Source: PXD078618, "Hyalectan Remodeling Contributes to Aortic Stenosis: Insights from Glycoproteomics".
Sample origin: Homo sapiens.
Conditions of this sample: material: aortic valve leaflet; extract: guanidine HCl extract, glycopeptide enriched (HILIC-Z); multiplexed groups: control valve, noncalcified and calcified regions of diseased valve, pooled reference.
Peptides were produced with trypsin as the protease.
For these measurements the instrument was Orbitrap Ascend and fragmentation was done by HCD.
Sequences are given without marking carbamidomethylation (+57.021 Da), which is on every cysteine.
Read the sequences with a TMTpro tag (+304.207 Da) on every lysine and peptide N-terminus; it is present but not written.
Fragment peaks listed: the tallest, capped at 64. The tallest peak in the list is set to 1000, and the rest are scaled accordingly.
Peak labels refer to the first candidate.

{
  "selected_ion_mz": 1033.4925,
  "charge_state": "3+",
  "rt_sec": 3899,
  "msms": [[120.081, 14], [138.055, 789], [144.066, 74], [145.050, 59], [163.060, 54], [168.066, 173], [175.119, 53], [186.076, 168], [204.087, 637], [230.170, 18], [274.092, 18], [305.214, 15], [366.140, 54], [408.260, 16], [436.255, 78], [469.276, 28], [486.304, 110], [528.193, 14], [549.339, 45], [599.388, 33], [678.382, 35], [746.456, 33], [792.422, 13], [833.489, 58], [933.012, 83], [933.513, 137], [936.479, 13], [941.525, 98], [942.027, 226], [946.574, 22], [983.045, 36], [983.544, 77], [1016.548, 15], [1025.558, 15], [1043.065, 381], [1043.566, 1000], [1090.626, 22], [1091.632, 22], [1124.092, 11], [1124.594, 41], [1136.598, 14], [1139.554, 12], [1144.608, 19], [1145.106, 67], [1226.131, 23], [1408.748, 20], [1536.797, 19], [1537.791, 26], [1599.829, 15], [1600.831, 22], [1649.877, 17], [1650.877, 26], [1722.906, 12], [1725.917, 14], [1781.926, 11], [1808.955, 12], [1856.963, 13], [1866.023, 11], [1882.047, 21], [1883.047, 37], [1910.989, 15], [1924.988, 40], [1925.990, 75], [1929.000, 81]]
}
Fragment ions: y(1) at 175.12 | y(4) at 486.30 | y(5) at 599.39 | y(6) at 746.46 | y(7) at 833.49 | y(8) at 946.57 | y(10) at 1090.63 | b(1) at 436.26 | b(2) at 549.34 | b(3) at 678.38 | b(4) at 792.42 | b(6) at 936.48 | b(8) at 1136.60 | y(4)-NH3 at 469.28 | a(1) at 408.26 | HexNAc fragment oxonium at 138.06 | HexNAc fragment oxonium at 144.07 | HexNAc-2H2O oxonium at 168.07 | HexNAc-H2O oxonium at 186.08 | HexNAc oxonium at 204.09 | HexHexNAc oxonium at 366.14 | Hex2HexNAc oxonium at 528.19 | Y0++ at 941.53 | Y1++ at 1043.07 | Y2++ at 1144.61 | Y0 at 1882.05 | imm(F) at 120.08 | intact tag at 305.21 | y(10) M+1 at 1091.63 | Y0 M+1 at 1883.05
Proposed peptides:
1. MIEN(+1216.42)GSLSFLPTLR: fairly high
Modifications: an N-glycan of composition HexNAc2Hex5 on N4
Formula: C124[13C]7H217N21[15N]2O59S
Precursor error: -0.9 ppm
Explained intensity: 57%
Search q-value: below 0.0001
Precursor neutral mass: 3097.456 Da
Order not fixed by the main ion series: G5-S6, P11-L13